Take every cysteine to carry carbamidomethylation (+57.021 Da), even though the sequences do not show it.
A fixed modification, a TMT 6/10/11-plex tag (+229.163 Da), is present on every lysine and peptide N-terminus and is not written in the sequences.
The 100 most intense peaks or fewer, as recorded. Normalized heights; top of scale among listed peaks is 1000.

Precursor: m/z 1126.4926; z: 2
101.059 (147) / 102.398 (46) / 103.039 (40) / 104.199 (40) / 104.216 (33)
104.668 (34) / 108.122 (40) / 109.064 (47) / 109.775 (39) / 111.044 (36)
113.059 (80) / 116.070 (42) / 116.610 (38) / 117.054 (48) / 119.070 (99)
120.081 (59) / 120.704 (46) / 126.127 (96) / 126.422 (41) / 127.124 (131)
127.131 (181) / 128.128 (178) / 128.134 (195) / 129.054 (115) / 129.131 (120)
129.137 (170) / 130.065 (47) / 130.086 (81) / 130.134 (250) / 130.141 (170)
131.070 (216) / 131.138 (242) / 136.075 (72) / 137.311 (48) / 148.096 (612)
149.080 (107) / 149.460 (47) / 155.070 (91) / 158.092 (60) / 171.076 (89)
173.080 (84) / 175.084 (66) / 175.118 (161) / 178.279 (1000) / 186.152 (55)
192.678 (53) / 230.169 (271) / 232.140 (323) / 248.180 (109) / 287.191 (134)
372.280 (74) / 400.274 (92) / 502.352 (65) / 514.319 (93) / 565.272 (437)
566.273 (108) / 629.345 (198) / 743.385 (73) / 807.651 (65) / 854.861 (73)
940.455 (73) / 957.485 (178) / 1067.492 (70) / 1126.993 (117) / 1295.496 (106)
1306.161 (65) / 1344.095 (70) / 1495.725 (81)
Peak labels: y(1) at 175.118, y(2) at 232.140, y(5) at 565.272, y(10) at 1295.496, b(1) at 287.191, b(2) at 400.274, b(3) at 514.319, b(4) at 629.345, b(5) at 743.385, b(7) at 957.485, y(1)-NH3 at 158.092, b(7)-NH3 at 940.455, a(2) at 372.280, imm(F) at 120.081, imm(Y) at 136.075, cleaved tag at 230.169, tag reporter at 126.127, tag reporter at 127.124, tag reporter at 127.131, tag reporter at 128.128, tag reporter at 128.134, tag reporter at 129.131, tag reporter at 129.137, tag reporter at 130.134, tag reporter at 130.141, tag reporter at 131.138, y(5) isotope at 566.273
Matches: {"GLNDNVDYECYDGFEGR": "almost certain, 99%"}
Molecular formula: C93[13C]4H139N24[15N]O35S | Calculated mass: 2250.9691 Da | Error: +0.7 ppm | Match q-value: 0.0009 | Protein: Complement factor H (CFH, A0A8C0S2A6) | Measured neutral mass: 2250.971 Da | Cleavage: one end was not made by the enzyme

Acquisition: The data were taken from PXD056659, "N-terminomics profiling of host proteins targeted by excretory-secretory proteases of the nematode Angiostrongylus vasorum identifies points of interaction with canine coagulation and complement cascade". The study covers Canis lupus familiaris and Angiostrongylus vasorum. The sample: material: plasma (citrate); health: healthy; tmt channels: Angiostrongylus vasorum ESP-treated and PBS control, 5 dogs each; extract: post-polymer N-terminal peptides (TAILS). Peptides were generated by digestion with trypsin. MS2 spectra: HCD, acquired on Orbitrap Fusion Lumos.